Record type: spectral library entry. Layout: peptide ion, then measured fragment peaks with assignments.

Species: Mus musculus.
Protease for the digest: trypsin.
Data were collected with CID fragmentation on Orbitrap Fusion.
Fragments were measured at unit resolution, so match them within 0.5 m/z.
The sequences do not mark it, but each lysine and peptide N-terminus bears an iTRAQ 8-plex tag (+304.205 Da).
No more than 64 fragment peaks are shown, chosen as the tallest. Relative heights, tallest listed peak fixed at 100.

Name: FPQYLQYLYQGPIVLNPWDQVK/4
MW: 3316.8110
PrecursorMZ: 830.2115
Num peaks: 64
397.2 28 y4²⁺
398.2 29
451.4 50 y1
452.3 41
453.4 13
455.3 17
457.3 14
538.9 18 y6²⁺
539.3 16
550.5 12 y2
595.9 12 y7²⁺
596.5 13
622.9 84
623.4 53
623.9 26
665.5 14
667.4 13
673.5 30
678.5 13 y3
679.4 66
679.9 57
680.5 25
695.5 19
726.5 39
727.5 40
761.0 31
761.5 47
762.0 16
771.5 12
793.4 20 y4
795.5 15
796.8 13
797.2 12
807.0 73 y11²⁺
807.5 57
808.0 23
809.1 14
812.5 75
813.0 16
813.4 100
814.2 23
821.5 21
853.5 57 b11²⁺
854.0 45
854.5 33
899.5 47 y13²⁺
900.0 53
900.5 27
979.7 14 y5
981.1 70 y14²⁺
981.6 60
982.1 29
1008.1 15 b14²⁺
1008.6 13
1037.6 25 y15²⁺
1038.1 25
1038.6 18
1065.1 14
1076.7 36 y6
1077.6 21 y6 iso1
1081.7 17 b6
1119.7 17
1190.8 19 y7
1197.7 16
ID confidence: secure, 99%

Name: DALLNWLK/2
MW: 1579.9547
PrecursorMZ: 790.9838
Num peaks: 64
262.2 22
420.4 58 b1
451.3 75 y1
491.4 28 b2
522.5 23
564.5 26 y2
604.5 41 b3
633.4 25
634.4 25
675.4 24
676.5 22
686.4 22
687.5 24
708.5 50
717.5 39 b4
727.3 26
733.6 21 y3-NH3
743.7 21
748.1 21
750.5 24 y3
759.4 24
769.5 42
770.1 21
772.4 32
773.4 48
774.5 30
775.2 20
779.7 22
780.2 19
781.5 28
782.0 50 p-H2O²⁺
782.5 38
783.0 29
804.8 24
821.6 19
831.5 40 b5
837.6 22
864.5 36 y4
865.5 35
880.9 27
904.4 22
922.5 31
922.9 62
923.3 46
923.7 27
952.2 35
977.6 30 y5
980.5 21
986.5 42
986.9 57
987.2 43
987.5 20
988.0 22
1017.6 32 b6
1130.7 44 b7
1131.7 32 b7 iso1
1147.8 22
1161.8 64 y7
1162.8 30 y7 iso1
1164.6 33
1276.8 100
1277.8 97
1362.9 31
1363.8 25
ID confidence: secure, 99%